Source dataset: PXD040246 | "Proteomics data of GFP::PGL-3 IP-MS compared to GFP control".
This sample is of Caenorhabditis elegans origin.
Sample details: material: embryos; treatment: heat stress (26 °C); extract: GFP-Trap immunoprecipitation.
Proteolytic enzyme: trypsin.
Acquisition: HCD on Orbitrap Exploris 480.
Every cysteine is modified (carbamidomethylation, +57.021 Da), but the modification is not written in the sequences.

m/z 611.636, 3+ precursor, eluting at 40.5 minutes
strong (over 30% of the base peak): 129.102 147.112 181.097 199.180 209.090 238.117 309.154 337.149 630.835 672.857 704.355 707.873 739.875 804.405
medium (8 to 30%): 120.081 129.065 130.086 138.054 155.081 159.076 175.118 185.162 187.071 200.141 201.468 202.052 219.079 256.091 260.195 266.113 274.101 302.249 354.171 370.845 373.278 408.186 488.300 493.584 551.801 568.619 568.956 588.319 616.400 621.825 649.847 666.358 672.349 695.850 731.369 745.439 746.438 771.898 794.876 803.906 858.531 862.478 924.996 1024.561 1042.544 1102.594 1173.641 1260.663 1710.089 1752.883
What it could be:
- EPGAAM[+15.9949]SADELEKDLIK (0.99)
Chemical formula: C77H129N19O30S | Monoisotopic mass: 1831.8873 Da | Cleavages seen: 14 of 16 | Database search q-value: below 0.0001 | Organism: Caenorhabditis elegans | Observed mass: 1831.886 Da | Stretches of unproven order: G3-A4, D9-E10
What each peak is: 147.112 = y1, 260.195 = y2, 373.278 = y3, 488.300 = y4, 616.400 = y5, 745.439 = y6, 858.531 = y7, 1102.594 = y9, 551.801 = y9²⁺, 1173.641 = y10, 1260.663 = y11, 630.835 = y11²⁺, 704.355 = y12²⁺, 739.875 = y13²⁺, 803.906 = y15²⁺, 568.619 = y16³⁺, 129.102 = y1-H2O, 130.086 = y1-NH3, 621.825 = y11-H2O²⁺, 672.349 = y12-CH4SO²⁺, 695.850 = y12-NH3²⁺, 707.873 = y13-CH4SO²⁺, 731.369 = y13-NH3²⁺, 771.898 = y15-CH4SO²⁺, 209.090 = b2-H2O, 266.113 = b3-H2O, 337.149 = b4-H2O, 408.186 = b5-H2O, 129.065 = int(GA), 155.081 = int(PG), 159.076 = int(SA), 187.071 = int(AD), 219.079 = int(AM[+15.9949]), 256.091 = int(SAD-H2O), 274.101 = int(SAD), 568.956 = y16³⁺ isotope, 804.405 = y15²⁺ isotope